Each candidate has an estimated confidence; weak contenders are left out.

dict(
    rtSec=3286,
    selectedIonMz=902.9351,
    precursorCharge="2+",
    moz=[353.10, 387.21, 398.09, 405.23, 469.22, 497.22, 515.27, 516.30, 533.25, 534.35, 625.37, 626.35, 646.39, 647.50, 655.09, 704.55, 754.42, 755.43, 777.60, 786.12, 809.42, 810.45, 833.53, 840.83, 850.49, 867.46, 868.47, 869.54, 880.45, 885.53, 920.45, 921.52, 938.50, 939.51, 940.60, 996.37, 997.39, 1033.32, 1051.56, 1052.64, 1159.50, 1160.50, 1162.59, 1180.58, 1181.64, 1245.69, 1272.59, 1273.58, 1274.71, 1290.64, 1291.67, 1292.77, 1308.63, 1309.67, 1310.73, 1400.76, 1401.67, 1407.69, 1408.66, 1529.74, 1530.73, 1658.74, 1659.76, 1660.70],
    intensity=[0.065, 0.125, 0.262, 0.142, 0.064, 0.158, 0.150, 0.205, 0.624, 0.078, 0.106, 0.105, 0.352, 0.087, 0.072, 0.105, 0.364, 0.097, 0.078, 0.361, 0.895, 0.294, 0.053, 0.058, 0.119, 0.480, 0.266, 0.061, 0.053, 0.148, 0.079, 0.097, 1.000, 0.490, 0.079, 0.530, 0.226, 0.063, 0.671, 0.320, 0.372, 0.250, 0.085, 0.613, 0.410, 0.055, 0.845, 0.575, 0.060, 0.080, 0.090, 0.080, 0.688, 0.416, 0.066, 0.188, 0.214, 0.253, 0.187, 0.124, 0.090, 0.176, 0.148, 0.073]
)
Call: AYYVQEIEYIQEEK, 0.99
Mods: none
Explained intensity: 92%
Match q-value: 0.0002
Neutral mass: 1803.856 Da
Residues the ladder does not order: A1-Y2
Peak identities: y3-H2O = 387.21 | b3 = 398.09 | y3 = 405.23 | a4 = 469.22 | b4 = 497.22 | y4-H2O = 515.27 | y4-NH3 = 516.30 | y4 = 533.25 | y4 iso1 = 534.35 | b5 = 625.37 | y5 = 646.39 | y5 iso1 = 647.50 | y10^2 = 655.09 | y11^2 = 704.55 | b6 = 754.42 | b6 iso1 = 755.43 | y12^2 = 786.12 | y6 = 809.42 | y6 iso1 = 810.45 | b7-NH3 = 850.49 | b7 = 867.46 | b7 iso1 = 868.47 | y7-H2O = 920.45 | y7-NH3 = 921.52 | y7 = 938.50 | y7 iso1 = 939.51 | b8 = 996.37 | b8 iso1 = 997.39 | y8 = 1051.56 | y8 iso1 = 1052.64 | b9 = 1159.50 | b9 iso1 = 1160.50 | y9-H2O = 1162.59 | y9 = 1180.58 | y9 iso1 = 1181.64 | b10 = 1272.59 | b10 iso1 = 1273.58 | y10-H2O = 1290.64 | y10-NH3 = 1291.67 | y10-NH3 iso1 = 1292.77 | y10 = 1308.63 | y10 iso1 = 1309.67 | b11 = 1400.76 | y11 = 1407.69 | y11 iso1 = 1408.66 | b12 = 1529.74 | b12 iso1 = 1530.73 | b13 = 1658.74 | b13 iso1 = 1659.76

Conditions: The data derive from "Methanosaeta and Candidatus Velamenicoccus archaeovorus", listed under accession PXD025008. Protease: trypsin. Acquisition details: instrument LTQ Orbitrap Velos, fragmentation CID. Fragment tolerance: 0.5 m/z.